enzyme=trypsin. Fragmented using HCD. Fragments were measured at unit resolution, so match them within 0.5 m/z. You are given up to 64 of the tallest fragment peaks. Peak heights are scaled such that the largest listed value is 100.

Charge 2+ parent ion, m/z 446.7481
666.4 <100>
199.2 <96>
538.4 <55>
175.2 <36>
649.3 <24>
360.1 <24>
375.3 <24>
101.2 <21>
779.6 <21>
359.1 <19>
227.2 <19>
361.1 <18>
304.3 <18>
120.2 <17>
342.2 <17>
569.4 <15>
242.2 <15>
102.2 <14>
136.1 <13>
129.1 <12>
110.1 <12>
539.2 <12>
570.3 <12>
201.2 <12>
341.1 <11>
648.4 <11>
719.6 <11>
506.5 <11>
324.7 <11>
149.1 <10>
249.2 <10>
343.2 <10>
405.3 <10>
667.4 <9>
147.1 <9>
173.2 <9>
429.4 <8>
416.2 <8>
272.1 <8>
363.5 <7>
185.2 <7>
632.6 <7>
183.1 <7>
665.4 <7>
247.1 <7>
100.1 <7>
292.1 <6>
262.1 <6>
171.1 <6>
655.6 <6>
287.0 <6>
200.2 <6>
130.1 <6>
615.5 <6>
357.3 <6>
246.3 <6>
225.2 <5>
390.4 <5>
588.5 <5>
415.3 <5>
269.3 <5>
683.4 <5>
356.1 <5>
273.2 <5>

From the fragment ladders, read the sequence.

Precursor m/z 446.7481, charge 2+, neutral mass 891.482 Da.

For the y series, read from the C-terminus and start from water plus a proton (19.018):
y1 175.2: +156.2 = R
y2 304.3: +129.1 = E
y3 375.3: +71.0 = A
y4 538.4: +163.1 = Y
y5 666.4: +128.0 = K/Q
y6 779.6: +113.2 = L/I
Delta mass, final y ion to intact peptide (MH+): 112.9 = L/I

It matches LLQYAER, which is 891.481 Da by calculation. These steps cannot tell L from I or K from Q.

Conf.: confident, 99%
Peaks accounted for: 136.1 imm(Y) | 175.2 y1 | 199.2 a2 | 227.2 b2 | 304.3 y2 | 357.3 y3-H2O | 375.3 y3 | 390.4 y6^2 | 538.4 y4 | 539.2 y4 M+1 | 648.4 y5-H2O | 666.4 y5 | 667.4 y5 M+1 | 779.6 y6